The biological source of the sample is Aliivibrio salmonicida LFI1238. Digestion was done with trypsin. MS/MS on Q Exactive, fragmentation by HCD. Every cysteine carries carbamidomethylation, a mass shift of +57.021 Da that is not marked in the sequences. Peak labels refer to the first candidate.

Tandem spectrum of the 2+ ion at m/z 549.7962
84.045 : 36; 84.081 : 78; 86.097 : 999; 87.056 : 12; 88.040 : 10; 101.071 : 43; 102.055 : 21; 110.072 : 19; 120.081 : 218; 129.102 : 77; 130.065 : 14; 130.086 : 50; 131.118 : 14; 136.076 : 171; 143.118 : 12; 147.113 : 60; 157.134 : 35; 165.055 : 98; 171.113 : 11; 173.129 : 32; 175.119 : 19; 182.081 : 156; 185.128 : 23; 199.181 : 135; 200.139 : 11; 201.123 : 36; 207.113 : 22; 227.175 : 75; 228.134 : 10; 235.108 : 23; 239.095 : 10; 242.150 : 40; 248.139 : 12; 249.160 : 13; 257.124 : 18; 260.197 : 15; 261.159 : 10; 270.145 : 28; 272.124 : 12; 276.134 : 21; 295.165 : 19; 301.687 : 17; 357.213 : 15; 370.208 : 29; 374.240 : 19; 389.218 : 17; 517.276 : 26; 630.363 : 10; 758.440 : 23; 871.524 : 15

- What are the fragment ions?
  182.081 y1 +Y, 295.165 y2 +I, 242.150 b2 +LQ, 370.208 b3 +Q, 517.276 b4 +F, 630.363 b5 +I, 173.129 internal IS-CO, 201.123 internal IS, 248.139 internal QF-CO, 257.124 internal QQ, 261.159 internal FI, 276.134 internal QF, 389.218 internal QFI, 84.045 immonium Q-NH3, 86.097 immonium L/I, 101.071 immonium Q, 120.081 immonium F, 136.076 immonium Y

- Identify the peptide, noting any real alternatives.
  1. LQQFISSIY: 0.99

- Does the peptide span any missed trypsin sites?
  None were missed.